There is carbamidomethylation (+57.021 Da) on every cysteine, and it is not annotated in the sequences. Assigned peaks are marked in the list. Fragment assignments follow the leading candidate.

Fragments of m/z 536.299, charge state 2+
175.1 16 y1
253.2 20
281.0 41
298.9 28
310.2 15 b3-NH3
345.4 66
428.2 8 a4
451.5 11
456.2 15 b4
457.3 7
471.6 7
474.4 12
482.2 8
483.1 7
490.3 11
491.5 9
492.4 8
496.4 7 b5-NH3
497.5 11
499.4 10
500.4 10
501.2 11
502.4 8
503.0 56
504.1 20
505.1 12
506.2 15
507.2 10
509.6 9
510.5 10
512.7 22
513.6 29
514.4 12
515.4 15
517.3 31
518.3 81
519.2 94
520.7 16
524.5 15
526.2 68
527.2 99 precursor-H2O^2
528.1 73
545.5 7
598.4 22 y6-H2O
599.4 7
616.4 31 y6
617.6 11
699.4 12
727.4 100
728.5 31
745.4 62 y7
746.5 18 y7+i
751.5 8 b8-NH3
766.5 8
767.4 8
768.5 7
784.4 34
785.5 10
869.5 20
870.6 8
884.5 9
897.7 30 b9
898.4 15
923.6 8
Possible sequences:
* RAVEGAIAER (very strong, 99%)
Calculated monoisotopic mass: 1070.5833 Da
Bond coverage: 3 of 9
Taxon: Mus musculus
Order not fixed by the main ion series: R1-V3, G5-E9

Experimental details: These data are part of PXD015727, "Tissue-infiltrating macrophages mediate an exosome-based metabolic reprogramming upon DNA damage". The analysed material came from Mus musculus. Experimental condition: run type: fraction series; material: bone marrow-derived macrophage conditioned medium; medium: serum-free medium; time: 24 hours culture; extract: SDS-PAGE gel slices, in-gel trypsin digest. Enzymatic digestion was performed using trypsin. The instrument used was LTQ Orbitrap. The fragment scans are low resolution (about ±0.5 m/z).